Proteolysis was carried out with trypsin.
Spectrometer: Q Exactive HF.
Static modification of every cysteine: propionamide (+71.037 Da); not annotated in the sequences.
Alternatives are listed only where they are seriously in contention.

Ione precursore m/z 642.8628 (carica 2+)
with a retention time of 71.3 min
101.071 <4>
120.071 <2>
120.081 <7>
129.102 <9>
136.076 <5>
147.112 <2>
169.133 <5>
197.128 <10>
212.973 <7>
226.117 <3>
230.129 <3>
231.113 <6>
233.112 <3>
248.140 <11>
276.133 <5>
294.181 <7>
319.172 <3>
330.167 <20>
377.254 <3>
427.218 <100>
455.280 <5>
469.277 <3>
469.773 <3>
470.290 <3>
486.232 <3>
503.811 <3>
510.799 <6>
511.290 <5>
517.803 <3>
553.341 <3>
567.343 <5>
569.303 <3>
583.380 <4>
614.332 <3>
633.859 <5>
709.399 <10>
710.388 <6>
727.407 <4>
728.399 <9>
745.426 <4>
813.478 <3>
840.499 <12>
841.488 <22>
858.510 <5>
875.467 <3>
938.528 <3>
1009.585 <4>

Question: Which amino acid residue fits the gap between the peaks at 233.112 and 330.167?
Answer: Delta = 97.055; match: proline (P) (residue mass 97.053).

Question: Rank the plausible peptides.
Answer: QFIDKLLPPVD
Confidence: almost certain

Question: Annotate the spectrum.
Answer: 101.071 (a1); 120.081 (immonium F); 169.133 (int PV-CO); 197.128 (int PV); 233.112 (y2); 248.140 (a2); 276.133 (b2); 294.181 (int PPV); 330.167 (y3); 427.218 (y4); 469.277 (b8-H2O²⁺); 469.773 (b8-NH3²⁺); 486.232 (b4-H2O); 517.803 (b9-H2O²⁺); 567.343 (b10-H2O²⁺); 614.332 (b5-H2O); 633.859 (prec-H2O²⁺); 727.407 (b6-H2O); 728.399 (b6-NH3); 745.426 (b6); 840.499 (b7-H2O); 841.488 (b7-NH3); 858.510 (b7); 938.528 (b8-NH3); 1009.585 (y9)

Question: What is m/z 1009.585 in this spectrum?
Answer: The ion y9 gives the peak at m/z 1009.585; it corresponds to the last 9 residues (IDKLLPPVD), charge 1+.

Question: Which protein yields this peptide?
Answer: Acyl-protein thioesterase 1 (LYPLA1, Q3MHR0), residues 220 to 230.

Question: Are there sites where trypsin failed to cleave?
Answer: Yes, 1: after K5.